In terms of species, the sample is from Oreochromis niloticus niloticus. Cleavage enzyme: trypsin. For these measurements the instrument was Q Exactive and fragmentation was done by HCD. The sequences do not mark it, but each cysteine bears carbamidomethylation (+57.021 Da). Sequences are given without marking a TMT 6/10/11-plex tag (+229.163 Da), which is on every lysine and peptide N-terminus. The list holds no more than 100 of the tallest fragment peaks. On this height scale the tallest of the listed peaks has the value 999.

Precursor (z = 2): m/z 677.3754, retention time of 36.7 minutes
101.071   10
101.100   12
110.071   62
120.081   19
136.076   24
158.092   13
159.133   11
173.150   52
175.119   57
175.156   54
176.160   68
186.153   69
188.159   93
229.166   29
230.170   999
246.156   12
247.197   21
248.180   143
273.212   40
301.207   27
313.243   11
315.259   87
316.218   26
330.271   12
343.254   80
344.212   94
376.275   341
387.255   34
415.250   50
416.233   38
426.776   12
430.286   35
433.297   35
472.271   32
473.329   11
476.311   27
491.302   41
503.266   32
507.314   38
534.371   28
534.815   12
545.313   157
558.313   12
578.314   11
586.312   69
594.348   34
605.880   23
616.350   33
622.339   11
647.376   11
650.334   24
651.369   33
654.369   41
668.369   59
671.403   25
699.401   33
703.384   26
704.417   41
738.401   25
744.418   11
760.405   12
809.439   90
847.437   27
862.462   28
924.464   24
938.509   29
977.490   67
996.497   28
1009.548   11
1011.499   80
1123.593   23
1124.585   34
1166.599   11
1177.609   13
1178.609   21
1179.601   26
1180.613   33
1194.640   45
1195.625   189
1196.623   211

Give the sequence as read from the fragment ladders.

The precursor ion at m/z 677.3754 carries charge 2+, so its neutral mass is 1352.736 Da.

y series, C-terminal residue first, counted from water plus a proton (19.018):
y1 376.275: +357.257 = K(+229.16)
y2 507.314: +131.039 = M
y3 594.348: +87.034 = S
y4 651.369: +57.021 = G
y5 738.401: +87.032 = S
y6 809.439: +71.038 = A
y7 924.464: +115.025 = D
y8 1011.499: +87.035 = S
From the last y ion up to MH+: 342.24 = L/I with the terminal +229.16

b series (read from the N-terminus; start 1.007, a proton):
b1 343.254: +342.247 = L/I with the terminal +229.16
b2 430.286: +87.032 = S
b3 545.313: +115.027 = D
b4 616.350: +71.037 = A
b5 703.384: +87.034 = S
b6 760.405: +57.021 = G
b7 847.437: +87.032 = S
Going from the last b ion to the whole peptide (MH+ minus water): 488.30 = possibly K(+229.16) + M

The spectrum is assigned to ISDASGSMK, calculated mass 1352.738 Da. These steps cannot tell L from I.

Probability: 99%
Annotated peaks: {"tag ion": 230.17, "a1": 315.26, "b1": 343.25, "y1": 376.28, "b2": 430.29, "y2": 507.31, "b3": 545.31, "y3": 594.35, "b4": 616.35, "y4": 651.37, "p-H2O++": 668.37, "b5": 703.38, "y5": 738.40, "b6": 760.41, "y6": 809.44, "b7": 847.44, "y7": 924.46, "y8": 1011.50}